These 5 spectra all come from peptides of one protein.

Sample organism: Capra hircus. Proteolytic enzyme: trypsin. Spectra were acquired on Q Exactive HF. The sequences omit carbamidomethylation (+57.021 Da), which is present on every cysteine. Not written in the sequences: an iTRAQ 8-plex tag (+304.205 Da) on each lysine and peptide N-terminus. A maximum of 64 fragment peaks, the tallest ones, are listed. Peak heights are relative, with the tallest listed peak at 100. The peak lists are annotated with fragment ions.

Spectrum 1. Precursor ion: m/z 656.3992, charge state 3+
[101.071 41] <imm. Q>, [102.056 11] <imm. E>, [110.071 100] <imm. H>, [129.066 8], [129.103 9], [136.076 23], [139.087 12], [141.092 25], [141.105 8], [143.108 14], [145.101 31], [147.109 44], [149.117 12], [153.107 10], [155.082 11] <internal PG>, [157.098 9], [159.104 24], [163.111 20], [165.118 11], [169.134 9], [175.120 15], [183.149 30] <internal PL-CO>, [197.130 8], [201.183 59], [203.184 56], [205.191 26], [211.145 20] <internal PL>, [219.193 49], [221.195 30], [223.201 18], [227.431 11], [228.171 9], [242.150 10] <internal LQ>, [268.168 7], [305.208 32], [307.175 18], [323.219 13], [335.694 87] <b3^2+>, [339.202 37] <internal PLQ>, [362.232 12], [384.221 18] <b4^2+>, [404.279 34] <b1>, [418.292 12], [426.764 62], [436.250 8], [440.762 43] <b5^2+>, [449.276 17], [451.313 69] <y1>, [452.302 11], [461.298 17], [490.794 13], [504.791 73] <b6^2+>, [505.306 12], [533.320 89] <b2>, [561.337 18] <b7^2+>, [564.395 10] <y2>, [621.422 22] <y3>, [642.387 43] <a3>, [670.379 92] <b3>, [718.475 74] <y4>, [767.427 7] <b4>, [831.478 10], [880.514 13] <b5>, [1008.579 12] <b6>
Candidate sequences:
  VEHPLQLQPGLK - firm

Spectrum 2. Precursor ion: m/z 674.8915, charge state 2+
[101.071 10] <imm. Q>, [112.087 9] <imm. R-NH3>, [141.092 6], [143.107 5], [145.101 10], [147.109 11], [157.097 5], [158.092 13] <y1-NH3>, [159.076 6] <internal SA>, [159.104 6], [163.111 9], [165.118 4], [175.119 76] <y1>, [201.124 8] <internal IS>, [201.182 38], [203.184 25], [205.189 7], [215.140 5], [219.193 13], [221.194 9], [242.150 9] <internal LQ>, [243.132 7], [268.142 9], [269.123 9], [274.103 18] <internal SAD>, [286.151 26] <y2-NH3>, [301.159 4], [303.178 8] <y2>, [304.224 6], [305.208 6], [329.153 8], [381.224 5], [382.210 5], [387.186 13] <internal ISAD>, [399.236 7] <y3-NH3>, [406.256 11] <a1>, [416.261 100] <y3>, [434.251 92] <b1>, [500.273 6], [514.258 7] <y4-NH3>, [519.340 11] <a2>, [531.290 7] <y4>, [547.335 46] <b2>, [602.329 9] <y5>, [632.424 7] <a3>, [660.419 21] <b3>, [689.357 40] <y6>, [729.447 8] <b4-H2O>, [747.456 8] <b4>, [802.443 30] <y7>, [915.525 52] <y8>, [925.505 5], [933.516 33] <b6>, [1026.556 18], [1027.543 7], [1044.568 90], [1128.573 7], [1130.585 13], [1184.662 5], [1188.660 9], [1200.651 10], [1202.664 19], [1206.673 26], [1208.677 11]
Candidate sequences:
  ELISADLQR - firm

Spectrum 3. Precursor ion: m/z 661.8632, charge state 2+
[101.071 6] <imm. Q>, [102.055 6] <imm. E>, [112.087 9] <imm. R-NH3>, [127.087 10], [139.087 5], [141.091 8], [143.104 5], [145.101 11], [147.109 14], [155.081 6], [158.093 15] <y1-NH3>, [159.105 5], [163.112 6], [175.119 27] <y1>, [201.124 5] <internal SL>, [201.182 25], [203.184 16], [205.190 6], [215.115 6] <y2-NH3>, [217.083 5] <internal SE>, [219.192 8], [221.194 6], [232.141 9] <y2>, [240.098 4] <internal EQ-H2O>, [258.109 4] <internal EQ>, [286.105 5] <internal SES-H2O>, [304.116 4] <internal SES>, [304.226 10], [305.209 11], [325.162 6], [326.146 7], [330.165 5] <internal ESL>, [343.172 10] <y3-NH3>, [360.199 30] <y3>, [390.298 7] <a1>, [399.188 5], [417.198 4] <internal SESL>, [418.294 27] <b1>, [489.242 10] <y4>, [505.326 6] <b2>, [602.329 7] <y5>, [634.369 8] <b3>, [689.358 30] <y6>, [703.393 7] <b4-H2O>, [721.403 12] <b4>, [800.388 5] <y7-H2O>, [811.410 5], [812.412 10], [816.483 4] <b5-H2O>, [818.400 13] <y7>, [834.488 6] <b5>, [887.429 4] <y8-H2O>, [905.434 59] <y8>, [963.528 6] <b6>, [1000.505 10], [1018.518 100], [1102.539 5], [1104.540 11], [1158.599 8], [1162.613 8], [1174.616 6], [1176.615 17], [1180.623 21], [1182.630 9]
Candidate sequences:
  LSESLEQGR - firm

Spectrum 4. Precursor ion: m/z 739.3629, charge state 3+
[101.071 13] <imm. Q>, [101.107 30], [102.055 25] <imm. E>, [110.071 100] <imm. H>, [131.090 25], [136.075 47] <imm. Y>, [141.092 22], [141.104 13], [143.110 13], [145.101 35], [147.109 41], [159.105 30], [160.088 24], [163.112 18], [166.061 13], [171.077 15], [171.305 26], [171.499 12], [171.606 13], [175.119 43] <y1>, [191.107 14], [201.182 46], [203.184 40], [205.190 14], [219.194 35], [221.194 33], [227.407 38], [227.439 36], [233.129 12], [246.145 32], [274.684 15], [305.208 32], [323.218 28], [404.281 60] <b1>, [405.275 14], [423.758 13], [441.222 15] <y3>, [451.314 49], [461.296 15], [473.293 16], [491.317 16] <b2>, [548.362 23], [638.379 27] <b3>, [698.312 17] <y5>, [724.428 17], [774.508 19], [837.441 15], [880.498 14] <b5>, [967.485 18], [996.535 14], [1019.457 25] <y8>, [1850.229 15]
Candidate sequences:
  VSFLEDTTSAYQEHER - firm

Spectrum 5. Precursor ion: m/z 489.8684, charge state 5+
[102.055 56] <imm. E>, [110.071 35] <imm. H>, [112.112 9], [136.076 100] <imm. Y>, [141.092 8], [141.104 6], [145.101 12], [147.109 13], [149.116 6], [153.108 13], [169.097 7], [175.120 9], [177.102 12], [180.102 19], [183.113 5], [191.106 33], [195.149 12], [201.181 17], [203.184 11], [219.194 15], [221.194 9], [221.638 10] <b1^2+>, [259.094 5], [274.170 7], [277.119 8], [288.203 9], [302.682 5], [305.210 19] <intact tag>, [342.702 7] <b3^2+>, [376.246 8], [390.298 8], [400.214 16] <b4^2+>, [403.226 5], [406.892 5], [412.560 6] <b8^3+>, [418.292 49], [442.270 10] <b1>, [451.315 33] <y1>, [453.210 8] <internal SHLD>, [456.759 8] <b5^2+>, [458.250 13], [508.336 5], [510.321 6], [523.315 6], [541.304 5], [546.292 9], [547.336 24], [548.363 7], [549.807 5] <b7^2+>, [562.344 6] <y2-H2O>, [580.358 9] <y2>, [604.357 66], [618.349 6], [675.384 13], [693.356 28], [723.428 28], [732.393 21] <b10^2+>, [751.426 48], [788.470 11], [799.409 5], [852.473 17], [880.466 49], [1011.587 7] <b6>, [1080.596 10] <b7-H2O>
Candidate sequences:
  HLEDLVSHLDPAAYEK - firm

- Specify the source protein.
  Nesprin-1 (SYNE1, A0A452EW00).